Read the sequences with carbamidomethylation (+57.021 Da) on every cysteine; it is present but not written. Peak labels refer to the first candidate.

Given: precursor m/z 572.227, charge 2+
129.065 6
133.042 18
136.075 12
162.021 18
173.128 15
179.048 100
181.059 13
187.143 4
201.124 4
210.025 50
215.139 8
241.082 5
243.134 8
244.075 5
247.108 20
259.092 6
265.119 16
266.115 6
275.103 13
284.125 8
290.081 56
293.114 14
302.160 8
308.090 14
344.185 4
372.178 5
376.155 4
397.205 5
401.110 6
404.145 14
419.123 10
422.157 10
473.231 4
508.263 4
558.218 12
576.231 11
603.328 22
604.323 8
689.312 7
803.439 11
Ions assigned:
- 179.048: y1 +C
- 308.090: y2 +E
- 293.114: b2 +EY
- 422.157: b3 +E
- 290.081: y2-H2O
- 419.123: y3-H2O
- 275.103: b2-H2O
- 404.145: b3-H2O
- 576.231: b5-H2O
- 689.312: b6-H2O
- 265.119: a2
- 187.143: internal TL-CO
- 215.139: internal TL
- 241.082: internal EE-H2O
- 243.134: internal LE
- 259.092: internal EE
- 344.185: internal TLE
- 372.178: internal LEE
- 133.042: immonium C(cam)
- 136.075: immonium Y
Putative peptide: EYEATLEEC (very likely)
PTMs: only the fixed ones; Molecular formula: C47H70N10O21S; Bonds covered: 4 of 8; Residues the ladder does not order: E1-Y2, A4-E7

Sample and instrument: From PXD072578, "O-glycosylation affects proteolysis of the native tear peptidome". Source species: Homo sapiens. The sample: material: tear fluid; extract: endogenous peptides (10 kDa filtrate). No enzymatic digestion preceded the measurement of these peptides. Instrument = Orbitrap Eclipse; fragmentation = HCD.